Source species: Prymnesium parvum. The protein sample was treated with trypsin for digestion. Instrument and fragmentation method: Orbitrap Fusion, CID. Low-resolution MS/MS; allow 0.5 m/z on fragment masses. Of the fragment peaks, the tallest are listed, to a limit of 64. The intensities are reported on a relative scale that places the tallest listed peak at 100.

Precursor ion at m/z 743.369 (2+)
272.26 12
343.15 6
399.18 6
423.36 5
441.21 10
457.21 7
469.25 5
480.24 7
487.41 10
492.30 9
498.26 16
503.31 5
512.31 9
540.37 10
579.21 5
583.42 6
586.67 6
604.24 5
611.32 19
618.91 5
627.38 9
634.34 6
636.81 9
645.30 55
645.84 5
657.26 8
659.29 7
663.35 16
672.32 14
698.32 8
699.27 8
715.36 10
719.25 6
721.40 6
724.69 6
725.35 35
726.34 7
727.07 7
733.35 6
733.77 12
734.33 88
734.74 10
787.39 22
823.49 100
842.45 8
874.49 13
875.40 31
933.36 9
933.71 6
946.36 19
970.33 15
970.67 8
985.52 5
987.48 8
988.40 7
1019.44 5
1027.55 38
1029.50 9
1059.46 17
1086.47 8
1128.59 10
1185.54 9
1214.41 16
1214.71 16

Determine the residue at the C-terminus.
R, arginine.

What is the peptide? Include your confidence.
AELLLAC(cam)EEGGAPR (very high)

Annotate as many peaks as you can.
272.26 is y(2) | 343.15 is y(3) | 399.18 is a(4) | 457.21 is y(5) | 512.31 is a(5) | 540.37 is b(5) | 583.42 is a(6) | 611.32 is b(6) | 698.32 is y(7)-NH3 | 715.36 is y(7) | 734.33 is precursor-H2O++ | 875.40 is y(8) | 946.36 is y(9) | 1029.50 is b(9) | 1059.46 is y(10) | 1086.47 is b(10) | 1214.71 is b(12)

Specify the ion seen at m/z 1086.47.
m/z 1086.47, ion b(10), the first 10 residues (AELLLACEEG), charge 1+.

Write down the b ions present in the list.
b5, b6, b9, b10 and b12.

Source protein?
Cation-transporting ATPase (AB1Y20_000527, A0AB34KAP0), residues 924 to 937.

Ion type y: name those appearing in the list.
y2, y3, y5, y7, y8, y9 and y10.